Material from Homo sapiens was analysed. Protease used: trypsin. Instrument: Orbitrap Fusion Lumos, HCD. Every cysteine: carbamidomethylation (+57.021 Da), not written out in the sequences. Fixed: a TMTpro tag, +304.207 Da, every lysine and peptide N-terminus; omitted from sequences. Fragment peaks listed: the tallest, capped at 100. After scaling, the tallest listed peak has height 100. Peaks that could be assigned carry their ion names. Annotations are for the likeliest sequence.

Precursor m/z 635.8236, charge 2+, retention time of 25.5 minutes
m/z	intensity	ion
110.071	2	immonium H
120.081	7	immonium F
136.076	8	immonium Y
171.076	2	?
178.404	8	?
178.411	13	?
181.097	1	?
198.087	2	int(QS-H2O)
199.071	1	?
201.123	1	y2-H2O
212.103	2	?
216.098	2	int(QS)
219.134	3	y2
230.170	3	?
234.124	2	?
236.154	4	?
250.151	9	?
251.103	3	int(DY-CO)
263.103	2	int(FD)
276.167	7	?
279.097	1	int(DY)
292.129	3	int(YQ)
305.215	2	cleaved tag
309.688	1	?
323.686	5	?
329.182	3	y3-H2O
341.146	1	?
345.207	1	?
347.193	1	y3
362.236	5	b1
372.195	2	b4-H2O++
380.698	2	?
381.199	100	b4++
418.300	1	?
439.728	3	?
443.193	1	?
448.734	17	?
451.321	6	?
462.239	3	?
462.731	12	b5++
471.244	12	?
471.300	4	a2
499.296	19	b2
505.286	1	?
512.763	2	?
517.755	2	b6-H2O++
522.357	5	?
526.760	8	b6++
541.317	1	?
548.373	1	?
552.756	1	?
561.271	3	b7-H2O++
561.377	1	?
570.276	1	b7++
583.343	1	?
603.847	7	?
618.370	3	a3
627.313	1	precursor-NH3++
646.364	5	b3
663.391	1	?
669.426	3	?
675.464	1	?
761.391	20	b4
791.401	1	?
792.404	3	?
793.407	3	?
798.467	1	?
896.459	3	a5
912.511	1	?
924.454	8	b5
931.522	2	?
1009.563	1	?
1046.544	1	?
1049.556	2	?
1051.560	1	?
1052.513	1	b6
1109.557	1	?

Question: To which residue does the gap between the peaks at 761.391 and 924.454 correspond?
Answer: Spacing 163.063 -> tyrosine (Y), residue mass 163.063.

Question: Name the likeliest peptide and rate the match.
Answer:
- GHFDYQSL [99%]

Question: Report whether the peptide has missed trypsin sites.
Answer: None.

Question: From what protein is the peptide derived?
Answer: Ubiquitin-conjugating enzyme E2 Z (UBE2Z, Q9H832), residues 306 to 313.

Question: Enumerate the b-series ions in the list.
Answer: b1, b2, b3, b4, b5, b6 and b7.